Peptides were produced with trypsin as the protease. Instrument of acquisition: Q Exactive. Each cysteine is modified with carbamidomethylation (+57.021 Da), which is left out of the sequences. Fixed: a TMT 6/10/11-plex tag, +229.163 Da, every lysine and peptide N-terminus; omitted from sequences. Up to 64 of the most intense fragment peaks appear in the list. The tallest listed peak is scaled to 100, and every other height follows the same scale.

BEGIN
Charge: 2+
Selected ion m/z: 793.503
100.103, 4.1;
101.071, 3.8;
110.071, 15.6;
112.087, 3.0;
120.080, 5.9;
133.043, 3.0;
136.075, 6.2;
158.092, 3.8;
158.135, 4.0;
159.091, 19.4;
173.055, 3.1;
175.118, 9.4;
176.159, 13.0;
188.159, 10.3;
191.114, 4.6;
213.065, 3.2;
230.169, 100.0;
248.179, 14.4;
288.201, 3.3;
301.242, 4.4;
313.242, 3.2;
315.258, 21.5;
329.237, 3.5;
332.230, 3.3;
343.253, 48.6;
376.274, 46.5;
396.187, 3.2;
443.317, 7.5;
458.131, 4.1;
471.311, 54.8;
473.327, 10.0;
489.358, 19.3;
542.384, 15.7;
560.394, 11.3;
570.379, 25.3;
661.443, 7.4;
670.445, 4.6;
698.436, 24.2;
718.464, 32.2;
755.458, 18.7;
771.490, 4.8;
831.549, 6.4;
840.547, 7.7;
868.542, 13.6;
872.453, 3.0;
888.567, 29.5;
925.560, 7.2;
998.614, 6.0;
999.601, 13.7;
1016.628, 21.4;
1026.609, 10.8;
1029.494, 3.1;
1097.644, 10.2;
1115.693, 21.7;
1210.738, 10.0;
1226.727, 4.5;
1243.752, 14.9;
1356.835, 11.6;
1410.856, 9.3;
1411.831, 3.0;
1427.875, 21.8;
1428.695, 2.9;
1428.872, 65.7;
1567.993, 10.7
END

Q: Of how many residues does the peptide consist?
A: Length: 11 residues.

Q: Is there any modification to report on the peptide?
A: No, nothing to report.

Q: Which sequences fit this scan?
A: LQVQGLGTALK
Confidence in the match: 0.99

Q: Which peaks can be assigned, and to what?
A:
m/z 101.07: imm Q
m/z 230.17: tag ion
m/z 315.26: a1
m/z 343.25: b1
m/z 376.27: y1
m/z 443.32: a2
m/z 471.31: b2
m/z 489.36: y2
m/z 542.38: a3
m/z 560.39: y3
m/z 570.38: b3
m/z 661.44: y4
m/z 670.45: a4
m/z 698.44: b4
m/z 718.46: y5
m/z 755.46: b5
m/z 831.55: y6
m/z 840.55: a6
m/z 868.54: b6
m/z 888.57: y7
m/z 925.56: b7
m/z 998.61: y8-H2O
m/z 999.60: y8-NH3
m/z 1016.63: y8
m/z 1026.61: b8
m/z 1097.64: b9
m/z 1115.69: y9
m/z 1210.74: b10
m/z 1226.73: y10-NH3
m/z 1243.75: y10

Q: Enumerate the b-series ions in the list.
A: b1, b2, b3, b4, b5, b6, b7, b8, b9 and b10.

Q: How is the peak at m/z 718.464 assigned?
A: The peak at m/z 718.464 belongs to y5, i.e. the last 5 residues (GTALK), charge 1+.

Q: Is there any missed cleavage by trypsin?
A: No missed sites.